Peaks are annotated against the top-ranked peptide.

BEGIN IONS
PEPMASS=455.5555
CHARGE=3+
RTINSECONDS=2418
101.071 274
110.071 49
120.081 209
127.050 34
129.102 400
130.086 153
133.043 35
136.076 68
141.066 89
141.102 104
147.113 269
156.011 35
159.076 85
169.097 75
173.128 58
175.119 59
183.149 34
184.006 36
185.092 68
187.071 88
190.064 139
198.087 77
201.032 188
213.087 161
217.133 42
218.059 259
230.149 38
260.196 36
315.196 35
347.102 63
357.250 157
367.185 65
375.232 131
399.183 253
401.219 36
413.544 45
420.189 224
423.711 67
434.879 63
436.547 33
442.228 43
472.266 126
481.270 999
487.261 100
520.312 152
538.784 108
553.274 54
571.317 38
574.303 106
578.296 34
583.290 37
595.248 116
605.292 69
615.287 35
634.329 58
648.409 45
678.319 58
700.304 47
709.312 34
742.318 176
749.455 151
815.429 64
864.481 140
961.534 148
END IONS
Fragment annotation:
- y1 +K, 147.113
- y2 +L, 260.196
- y3 +P, 357.250
- y4 +Y, 520.312
- y5 +K, 648.409
- y6 +T, 749.455
- y6^2+, 375.232
- y7 +D, 864.481
- y8 +P, 961.534
- y8^2+, 481.270
- y9^2+ +D, 538.784
- y10^2+ +A, 574.303
- y11^3+ +C(cam), 436.547
- b2 +GC(cam), 218.059
- y1-H2O, 129.102
- y1-NH3, 130.086
- y8-H2O^2+, 472.266
- a2, 190.064
- internal AD-CO, 159.076
- internal DP-CO, 185.092
- internal AD, 187.071
- internal DP, 213.087
- internal TK, 230.149
- internal C(cam)AD, 347.102
- internal PDTK, 442.228
- internal PDTKY, 605.292
- C(cam) immonium, 133.043
- Y immonium, 136.076
Likeliest peptide: GC(cam)ADPDTKYPLK (99%)
PTMs: carbamidomethylation on C2; Theoretical neutral mass: 1363.6442 Da; Mass error: +0.3 ppm; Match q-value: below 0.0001; Stretches of unproven order: none

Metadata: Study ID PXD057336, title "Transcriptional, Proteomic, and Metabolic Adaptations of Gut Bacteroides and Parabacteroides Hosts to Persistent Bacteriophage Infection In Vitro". Protease: trypsin. Instrument: Orbitrap Exploris 480, HCD.